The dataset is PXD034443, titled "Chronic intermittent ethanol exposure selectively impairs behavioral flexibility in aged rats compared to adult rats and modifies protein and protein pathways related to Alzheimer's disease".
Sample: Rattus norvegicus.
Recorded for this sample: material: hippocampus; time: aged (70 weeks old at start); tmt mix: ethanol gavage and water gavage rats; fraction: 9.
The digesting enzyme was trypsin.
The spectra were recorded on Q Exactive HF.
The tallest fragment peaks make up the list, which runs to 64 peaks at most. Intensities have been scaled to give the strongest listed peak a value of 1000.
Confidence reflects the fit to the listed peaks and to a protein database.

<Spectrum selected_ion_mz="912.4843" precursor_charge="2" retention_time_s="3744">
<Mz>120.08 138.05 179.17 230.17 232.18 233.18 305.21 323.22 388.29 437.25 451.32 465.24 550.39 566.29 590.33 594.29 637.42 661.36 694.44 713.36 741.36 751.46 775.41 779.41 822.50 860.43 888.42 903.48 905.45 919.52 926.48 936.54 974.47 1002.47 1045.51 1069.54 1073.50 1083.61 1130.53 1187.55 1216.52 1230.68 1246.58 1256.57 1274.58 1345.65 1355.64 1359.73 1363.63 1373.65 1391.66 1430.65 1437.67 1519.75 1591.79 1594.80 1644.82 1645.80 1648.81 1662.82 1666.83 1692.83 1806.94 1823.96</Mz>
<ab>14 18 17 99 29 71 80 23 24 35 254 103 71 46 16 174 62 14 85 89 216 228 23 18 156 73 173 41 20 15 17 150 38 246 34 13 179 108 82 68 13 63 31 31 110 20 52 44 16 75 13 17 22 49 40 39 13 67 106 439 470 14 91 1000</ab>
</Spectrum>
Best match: [TMTpro]-C[Carbamidomethyl]EFFNAGGSVK[TMTpro]
Reliability: 99%
Other candidates: -
PTMs: a TMTpro tag on the N-terminus, carbamidomethylation on C1 and a TMTpro tag on K11 | Formula: C69[13C]14H128N16[15N]4O23S | Precursor error: +0.4 ppm | Explained intensity: 70% | Bonds covered: 10 of 10 | From protein: Cystathionine beta-synthase (Cbs, P32232) | Organism: Rattus norvegicus | Order taken from the database: none
Ion assignments:
120.08	Imm-F
305.21	cleaved tag
437.25	a1
451.32	y1
465.24	b1
550.39	y2
566.29	a2
594.29	b2
637.42	y3
694.44	y4
713.36	a3
741.36	b3
751.46	y5
822.50	y6
860.43	a4
888.42	b4
903.48	p-H2O++
919.52	y7-NH3
936.54	y7
974.47	a5
1002.47	b5
1045.51	a6
1073.50	b6
1083.61	y8
1130.53	b7
1187.55	b8
1230.68	y9
1246.58	a9
1256.57	b9-H2O
1274.58	b9
1345.65	a10
1355.64	b10-H2O
1359.73	y10
1373.65	b10
1823.96	p